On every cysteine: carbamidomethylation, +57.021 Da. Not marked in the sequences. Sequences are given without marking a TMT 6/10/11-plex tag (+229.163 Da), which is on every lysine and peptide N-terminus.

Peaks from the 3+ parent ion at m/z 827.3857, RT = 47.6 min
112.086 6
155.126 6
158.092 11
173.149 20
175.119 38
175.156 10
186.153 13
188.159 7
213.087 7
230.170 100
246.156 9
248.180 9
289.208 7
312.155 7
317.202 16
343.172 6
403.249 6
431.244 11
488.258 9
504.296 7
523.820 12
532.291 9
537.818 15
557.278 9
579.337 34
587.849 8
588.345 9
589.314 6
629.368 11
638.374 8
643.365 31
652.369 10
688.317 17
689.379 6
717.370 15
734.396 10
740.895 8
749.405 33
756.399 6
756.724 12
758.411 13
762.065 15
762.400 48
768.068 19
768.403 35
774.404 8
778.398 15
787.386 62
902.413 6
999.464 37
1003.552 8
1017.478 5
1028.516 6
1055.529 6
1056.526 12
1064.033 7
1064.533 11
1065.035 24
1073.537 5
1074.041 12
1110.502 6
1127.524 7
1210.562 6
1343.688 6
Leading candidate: SNTGQKT[+79.9663]QPDVMS[+79.9663]QNAR, very high, 99%
Modified residues: phosphorylation on T7 and phosphorylation on S13
Molecular formula: C89[13C]8H166N28[15N]2O39P2S
Mass error: +0.8 ppm
Explained intensity: 56%
Protein match: Serine/threonine-protein kinase SMG1 (SMG1, Q96Q15)
Protein's organism: Homo sapiens
Precursor neutral mass: 2479.135 Da
Ion assignments:
112.086: immonium R-NH3
158.092: y1-NH3+
175.119: y1+
213.087: internal PD
230.170: tag ion
246.156: y2+
289.208: a1+
312.155: internal PDV
317.202: b1+
343.172: y3-NH3+
403.249: a2+
431.244: b2+
488.258: y4+
504.296: a3+
532.291: b3+
537.818: b6++
557.278: y5-H3PO4+
579.337: b7-H3PO4++
589.314: b4+
643.365: b8-H3PO4++
688.317: y6-H3PO4+
689.379: a5+
717.370: b5+
749.405: b10-H3PO4++
787.386: y7-H3PO4+
902.413: y8-H3PO4+
999.464: y9-H3PO4+
1127.524: y10-H3PO4+

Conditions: Taxon: Homo sapiens. Conditions of this sample: material: biliary tract cancer cells; strain: KKU-100; time: 15 min; extract: Fe(III)-IMAC phosphopeptide enrichment. Proteins were digested with trypsin. Mass spectrometer: Q Exactive.